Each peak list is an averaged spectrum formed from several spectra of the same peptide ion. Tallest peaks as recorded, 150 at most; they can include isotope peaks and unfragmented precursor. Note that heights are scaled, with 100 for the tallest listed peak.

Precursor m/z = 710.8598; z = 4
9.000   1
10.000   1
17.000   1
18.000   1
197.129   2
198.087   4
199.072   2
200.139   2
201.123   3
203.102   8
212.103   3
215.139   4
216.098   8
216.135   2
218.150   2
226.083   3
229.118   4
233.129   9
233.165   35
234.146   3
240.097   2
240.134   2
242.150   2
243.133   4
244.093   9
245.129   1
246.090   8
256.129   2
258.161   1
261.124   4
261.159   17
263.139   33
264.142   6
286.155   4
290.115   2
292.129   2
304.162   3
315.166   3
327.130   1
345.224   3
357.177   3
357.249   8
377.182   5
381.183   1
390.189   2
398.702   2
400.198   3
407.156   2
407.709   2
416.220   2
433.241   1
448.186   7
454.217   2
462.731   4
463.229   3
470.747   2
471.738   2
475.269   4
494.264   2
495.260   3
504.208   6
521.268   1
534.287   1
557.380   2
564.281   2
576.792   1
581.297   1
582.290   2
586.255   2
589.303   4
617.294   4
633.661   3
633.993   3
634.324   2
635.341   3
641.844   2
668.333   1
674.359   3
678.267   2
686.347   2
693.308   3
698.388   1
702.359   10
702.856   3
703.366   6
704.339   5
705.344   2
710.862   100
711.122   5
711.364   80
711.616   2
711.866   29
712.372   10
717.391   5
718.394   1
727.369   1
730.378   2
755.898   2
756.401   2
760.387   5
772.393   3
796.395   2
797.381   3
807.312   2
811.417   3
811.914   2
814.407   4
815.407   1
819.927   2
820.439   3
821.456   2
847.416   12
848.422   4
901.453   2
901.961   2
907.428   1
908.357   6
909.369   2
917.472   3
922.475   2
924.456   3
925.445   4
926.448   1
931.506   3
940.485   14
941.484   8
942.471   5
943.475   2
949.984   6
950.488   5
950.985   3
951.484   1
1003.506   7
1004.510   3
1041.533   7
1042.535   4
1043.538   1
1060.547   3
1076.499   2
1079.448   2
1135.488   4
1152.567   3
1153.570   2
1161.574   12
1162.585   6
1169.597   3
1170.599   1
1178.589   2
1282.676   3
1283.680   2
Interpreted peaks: p++++ at 710.862, y9 at 940.485, b2 at 216.098, y9 M+1 at 941.484, y10 at 1041.533, y17++ at 949.984, internal PYQD at 504.208, y17++ M+1 at 950.488, b9 at 942.471, p++++ M+1 at 711.122, b2-H2O at 198.087, y10 M+1 at 1042.535, b9-H2O++ at 462.731, b8 at 814.407, internal PYQDL at 617.294, b9-NH3 at 925.445, y6 at 635.341, y11 at 1169.597, internal QDL at 357.177, y15++ M+1 at 820.439, y17+++ M+1 at 633.993, y11-NH3 at 1152.567, y2 at 234.146, y12 at 1282.676, b8-NH3 at 797.381, y7 at 772.393, y17++ M+2 at 950.985, b5-NH3 at 495.260, y15-NH3++ at 811.417, b9-H2O at 924.456, b9-H2O++ M+1 at 463.229, y17+++ at 633.661, internal YQD at 407.156, y14++ at 755.898, b8-H2O++ at 398.702, y14++ M+1 at 756.401, y15++ at 819.927, b9 M+1 at 943.475, y16++ at 901.453, y12++ at 641.844, y9++ at 470.747, y9-H2O at 922.475, y11-NH3 M+1 at 1153.570, b7 at 686.347, b6-NH3 at 582.290, y17+++ M+2 at 634.324, y15-NH3++ M+1 at 811.914, y4-NH3 at 416.220, b8-H2O at 796.395, internal PYQDLL at 730.378, b8++ at 407.709, y2-H2O at 216.135, b9++ at 471.738, y16++ M+1 at 901.961, b2-NH3 at 199.072, y12 M+1 at 1283.680, internal PAS at 256.129, y11 M+1 at 1170.599, b8 M+1 at 815.407, b7-H2O at 668.333, y10++ at 521.268, y11-NH3++ at 576.792, y17++ M+3 at 951.484, y13++ at 698.388, y5 at 534.287, y4 at 433.241, b9-NH3 M+1 at 926.448, y10 M+2 at 1043.538
Candidates:
#1 QSKPASSQQPYQDLLQTPAHTTAQSK: 99%
Formula: C121H194N36O43
Calculated monoisotopic mass: 2839.4100 Da
Protein: Cell division protein FtsN (ftsN, P29131)
Species: Escherichia coli
Residues whose order the peaks leave open: Q1-S2, K3-S7, P18-A19, A23-Q24, S25-K26

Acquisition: The origin of the sample is Escherichia coli. Tandem mass spectra were obtained by HCD.